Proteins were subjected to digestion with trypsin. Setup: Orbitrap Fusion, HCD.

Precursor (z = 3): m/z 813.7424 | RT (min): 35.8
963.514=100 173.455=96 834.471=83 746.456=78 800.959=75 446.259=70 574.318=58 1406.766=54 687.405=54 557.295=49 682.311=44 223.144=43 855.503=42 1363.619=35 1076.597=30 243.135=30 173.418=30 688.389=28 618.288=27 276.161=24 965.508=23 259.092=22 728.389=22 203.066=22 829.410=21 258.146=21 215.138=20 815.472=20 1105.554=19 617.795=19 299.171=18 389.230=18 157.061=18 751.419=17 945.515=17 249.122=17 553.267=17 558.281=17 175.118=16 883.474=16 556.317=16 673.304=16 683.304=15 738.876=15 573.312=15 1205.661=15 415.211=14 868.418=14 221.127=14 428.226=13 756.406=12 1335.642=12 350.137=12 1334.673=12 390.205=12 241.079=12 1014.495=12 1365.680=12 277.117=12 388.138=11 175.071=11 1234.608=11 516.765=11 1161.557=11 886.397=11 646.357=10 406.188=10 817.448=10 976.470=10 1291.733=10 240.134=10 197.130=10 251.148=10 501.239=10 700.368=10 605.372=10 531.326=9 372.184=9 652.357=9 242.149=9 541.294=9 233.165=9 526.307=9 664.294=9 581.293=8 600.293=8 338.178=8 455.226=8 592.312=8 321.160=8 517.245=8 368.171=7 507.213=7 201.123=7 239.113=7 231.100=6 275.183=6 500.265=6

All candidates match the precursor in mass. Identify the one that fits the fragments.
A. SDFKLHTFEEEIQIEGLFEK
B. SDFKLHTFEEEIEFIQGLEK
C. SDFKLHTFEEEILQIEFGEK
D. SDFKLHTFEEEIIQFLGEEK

Answer B: SDFKLHTFEEEIEFIQGLEK. Matched b and y ion counts: 13 for A, 17 for B, 13 for C and 13 for D.

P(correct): 0.99
Ion assignments: 175.071 a2; 203.066 b2; 258.146 y2-H2O; 299.171 internal-IQG; 350.137 b3; 390.205 internal-IEF; 415.211 b7++; 446.259 y4; 553.267 b9++; 556.317 y5-H2O; 557.295 y5-NH3; 573.312 b5-H2O; 574.318 y5; 617.795 b10++; 673.304 b11-H2O++; 682.311 b11++; 687.405 y6; 817.448 y7-NH3; 829.410 b7; 834.471 y7; 945.515 y8-H2O; 963.514 y8; 976.470 b8; 1076.597 y9; 1205.661 y10; 1334.673 y11; 1363.619 b11